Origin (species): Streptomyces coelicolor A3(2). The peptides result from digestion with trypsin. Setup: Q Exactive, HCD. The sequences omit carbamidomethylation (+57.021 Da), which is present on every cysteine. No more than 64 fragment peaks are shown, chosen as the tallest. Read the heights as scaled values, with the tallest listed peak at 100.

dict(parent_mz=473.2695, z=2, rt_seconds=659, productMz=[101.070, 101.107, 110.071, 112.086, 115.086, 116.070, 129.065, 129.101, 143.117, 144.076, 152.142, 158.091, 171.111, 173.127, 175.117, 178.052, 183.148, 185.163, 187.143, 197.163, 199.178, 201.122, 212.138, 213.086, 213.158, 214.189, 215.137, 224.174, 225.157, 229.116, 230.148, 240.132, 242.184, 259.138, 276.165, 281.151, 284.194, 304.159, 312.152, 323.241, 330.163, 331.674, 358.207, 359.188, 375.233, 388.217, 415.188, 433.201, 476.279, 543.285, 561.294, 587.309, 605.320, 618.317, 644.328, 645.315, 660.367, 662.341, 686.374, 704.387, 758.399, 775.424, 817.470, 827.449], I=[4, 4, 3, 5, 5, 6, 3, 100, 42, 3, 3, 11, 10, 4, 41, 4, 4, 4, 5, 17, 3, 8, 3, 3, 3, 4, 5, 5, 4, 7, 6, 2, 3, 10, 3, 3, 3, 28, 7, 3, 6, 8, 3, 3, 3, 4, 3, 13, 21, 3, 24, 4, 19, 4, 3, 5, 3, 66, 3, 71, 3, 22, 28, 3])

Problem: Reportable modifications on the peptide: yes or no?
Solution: Negative.

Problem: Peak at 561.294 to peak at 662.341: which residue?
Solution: Observed 101.047, residue mass 101.048, matched to threonine (T).

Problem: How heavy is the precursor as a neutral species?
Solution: Result 944.524 Da; calc: (m/z − 1.00728) × 2.

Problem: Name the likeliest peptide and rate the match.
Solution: GLITKEER
Conf.: 99%

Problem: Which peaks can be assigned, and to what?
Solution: imm. K (101.11), imm. R-NH3 (112.09), a2 (143.12), y1-NH3 (158.09), b2 (171.11), y1 (175.12), int(IT-CO) (187.14), int(TK-H2O) (212.14), int(IT) (215.14), int(TK) (230.15), y4++ (281.15), b3 (284.19), y2 (304.16), y5++ (331.67), int(TKE) (359.19), y6++ (388.22), y3-H2O (415.19), y3 (433.20), y4-H2O (543.29), y4 (561.29), y5-H2O (644.33), y5-NH3 (645.32), y5 (662.34), y6-NH3 (758.40), y6 (775.42)
Probable second peptide in the scan: KIVETVTR, charge 2, m/z 473.29; its peaks: b2 (242.18), y2 (276.17), y3 (375.23), y4 (476.28), y5 (605.32), y6 (704.39), y7 (817.47)